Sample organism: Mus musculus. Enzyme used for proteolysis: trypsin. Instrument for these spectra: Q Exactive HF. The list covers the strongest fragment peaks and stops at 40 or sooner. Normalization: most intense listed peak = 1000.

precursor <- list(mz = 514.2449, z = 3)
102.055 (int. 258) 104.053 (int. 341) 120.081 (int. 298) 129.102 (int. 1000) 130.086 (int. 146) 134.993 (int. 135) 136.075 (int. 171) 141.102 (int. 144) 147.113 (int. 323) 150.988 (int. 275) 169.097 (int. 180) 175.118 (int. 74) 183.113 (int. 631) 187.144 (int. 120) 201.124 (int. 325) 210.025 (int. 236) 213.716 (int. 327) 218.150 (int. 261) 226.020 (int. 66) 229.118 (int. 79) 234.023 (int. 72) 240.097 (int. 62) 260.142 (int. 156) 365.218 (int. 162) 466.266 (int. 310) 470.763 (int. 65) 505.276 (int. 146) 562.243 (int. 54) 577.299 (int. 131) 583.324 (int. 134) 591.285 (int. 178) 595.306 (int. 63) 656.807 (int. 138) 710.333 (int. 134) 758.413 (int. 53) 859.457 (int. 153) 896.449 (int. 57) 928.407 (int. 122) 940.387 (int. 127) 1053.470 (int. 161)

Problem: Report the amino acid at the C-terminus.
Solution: K, lysine.

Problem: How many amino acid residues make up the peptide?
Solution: Residues: 13.

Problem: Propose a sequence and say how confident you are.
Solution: EVMKLDDDETFAK
Assignment confidence: very high
Other candidates: none found

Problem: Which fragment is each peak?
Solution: y1 147.113, y2 218.150, y3 365.218, y3^2+ 183.113, y4 466.266, y5 595.306, y6 710.333, y8 940.387, y9 1053.470, y10^2+ 591.285, y11^2+ 656.807, b2 229.118, y1-18 129.102, y1-17 130.086, y5-18 577.299, b5-18 583.324, b8-18 928.407, a1 102.055, a2 201.124, int MK 260.142, imm. M 104.053, imm. F 120.081

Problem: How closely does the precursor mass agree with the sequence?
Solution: The calculated m/z equals 514.2448; accordingly, the error equals +0.1 ppm.